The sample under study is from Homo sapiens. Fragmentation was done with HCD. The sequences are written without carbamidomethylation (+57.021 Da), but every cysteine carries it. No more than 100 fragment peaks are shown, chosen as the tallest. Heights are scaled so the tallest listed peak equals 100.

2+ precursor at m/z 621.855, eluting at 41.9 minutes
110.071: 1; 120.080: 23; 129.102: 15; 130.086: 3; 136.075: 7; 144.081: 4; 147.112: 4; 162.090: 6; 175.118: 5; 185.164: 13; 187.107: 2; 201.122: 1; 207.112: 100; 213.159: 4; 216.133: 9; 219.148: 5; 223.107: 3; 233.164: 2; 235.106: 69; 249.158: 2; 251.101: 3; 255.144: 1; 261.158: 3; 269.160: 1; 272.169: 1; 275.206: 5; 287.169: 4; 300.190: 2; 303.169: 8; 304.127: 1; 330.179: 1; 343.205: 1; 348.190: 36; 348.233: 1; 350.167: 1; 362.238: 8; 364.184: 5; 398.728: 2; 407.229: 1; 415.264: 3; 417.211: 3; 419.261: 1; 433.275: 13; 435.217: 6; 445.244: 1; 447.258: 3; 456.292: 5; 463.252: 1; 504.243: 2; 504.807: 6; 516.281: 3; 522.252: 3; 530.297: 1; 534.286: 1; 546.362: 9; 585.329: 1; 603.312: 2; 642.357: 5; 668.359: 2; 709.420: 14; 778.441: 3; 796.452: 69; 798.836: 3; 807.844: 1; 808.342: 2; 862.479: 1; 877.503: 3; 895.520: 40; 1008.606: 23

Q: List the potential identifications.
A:
  SFLVSYIASKK, almost certain, 99%

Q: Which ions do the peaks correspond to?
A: 120.080 = immonium F, 129.102 = y1-H2O, 130.086 = y1-NH3, 136.075 = immonium Y, 147.112 = y1, 185.164 = int. LV-CO, 187.107 = int. VS, 207.112 = a2, 213.159 = int. LV, 216.133 = int. SK, 223.107 = int. SY-CO, 233.164 = int. FL-CO, 235.106 = b2, 251.101 = int. SY, 261.158 = int. FL, 269.160 = int. ASK-H2O, 275.206 = y2, 287.169 = int. ASK, 300.190 = int. LVS, 330.179 = b3-H2O, 348.190 = b3, 350.167 = int. VSY, 362.238 = y3, 364.184 = int. SYI, 398.728 = y7++, 415.264 = y4-H2O, 419.261 = a4, 433.275 = y4, 447.258 = b4, 463.252 = int. LVSY, 504.807 = y9++, 516.281 = b5-H2O, 534.286 = b5, 546.362 = y5, 709.420 = y6, 778.441 = y7-H2O, 796.452 = y7, 877.503 = y8-H2O, 895.520 = y8, 1008.606 = y9

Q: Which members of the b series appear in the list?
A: b2, b3, b4 and b5.

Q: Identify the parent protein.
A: Glutamine--tRNA ligase (QARS1, P47897), residues 70 to 80.

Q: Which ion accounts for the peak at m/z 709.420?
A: The signal at m/z 709.420 corresponds to y6, namely the last 6 residues (YIASKK), charge 1+.